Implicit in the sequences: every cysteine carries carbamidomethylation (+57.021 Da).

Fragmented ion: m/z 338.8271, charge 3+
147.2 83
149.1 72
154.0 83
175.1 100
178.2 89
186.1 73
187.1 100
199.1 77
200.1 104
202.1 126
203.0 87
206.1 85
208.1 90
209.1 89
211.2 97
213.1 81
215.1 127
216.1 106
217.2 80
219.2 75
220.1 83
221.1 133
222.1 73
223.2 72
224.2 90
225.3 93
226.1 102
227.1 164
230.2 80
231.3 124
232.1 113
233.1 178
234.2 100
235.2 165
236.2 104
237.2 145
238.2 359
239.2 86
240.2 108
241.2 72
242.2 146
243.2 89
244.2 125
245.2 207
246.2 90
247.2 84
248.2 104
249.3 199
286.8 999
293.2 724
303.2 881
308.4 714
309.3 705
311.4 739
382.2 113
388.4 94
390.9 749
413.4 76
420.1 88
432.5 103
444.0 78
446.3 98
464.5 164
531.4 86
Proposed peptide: SM[Oxidation]YNAEKR
Confidence: 0.95
Chemical formula: C41H67N13O15S
Theoretical neutral mass: 1013.4600 Da
Intensity explained: 18%
Bond coverage: 4 of 7
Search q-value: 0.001
Observed mass: 1013.459 Da
Residues the ladder does not order: Y3-E6
Ions assigned: 175.1 = y1 +R | 303.2 = y2 +K | 390.9 = y6++ | 464.5 = y7++ +M[Oxidation] | 235.2 = b2 +SM[Oxidation]

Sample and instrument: In terms of species, the sample is from Arabidopsis thaliana. Protease for the digest: trypsin. Recorded on LTQ Orbitrap Velos. MS2 resolution: low (0.5 m/z tolerance).